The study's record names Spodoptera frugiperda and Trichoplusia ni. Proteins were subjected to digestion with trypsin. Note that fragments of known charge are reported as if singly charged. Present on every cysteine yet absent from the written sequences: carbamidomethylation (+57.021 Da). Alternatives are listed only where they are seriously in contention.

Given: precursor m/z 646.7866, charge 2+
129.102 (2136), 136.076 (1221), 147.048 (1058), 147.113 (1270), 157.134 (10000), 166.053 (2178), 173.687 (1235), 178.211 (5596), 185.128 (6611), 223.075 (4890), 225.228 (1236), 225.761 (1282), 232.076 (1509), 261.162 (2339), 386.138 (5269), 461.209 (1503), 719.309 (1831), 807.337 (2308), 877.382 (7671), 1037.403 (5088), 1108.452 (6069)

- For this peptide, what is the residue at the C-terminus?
  Lysine, written K.

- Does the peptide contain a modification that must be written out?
  No, there is none to report.

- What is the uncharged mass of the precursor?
  1291.559 Da, where the mass equals 2 times (m/z − 1.00728).

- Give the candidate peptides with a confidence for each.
  ALACASYDYMK (0.99)

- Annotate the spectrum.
  129.102 [y1-H2O+], 136.076 [imm(Y)], 147.113 [y1+], 157.134 [a2+], 185.128 [b2+], 232.076 [int. AC], 719.309 [y5+], 877.382 [y7+], 1037.403 [y8+], 1108.452 [y9+]

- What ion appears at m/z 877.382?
  The annotation at m/z 877.382 is y7+, which stands for the last 7 residues (ASYDYMK), charge 1+.

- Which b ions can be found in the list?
  b2.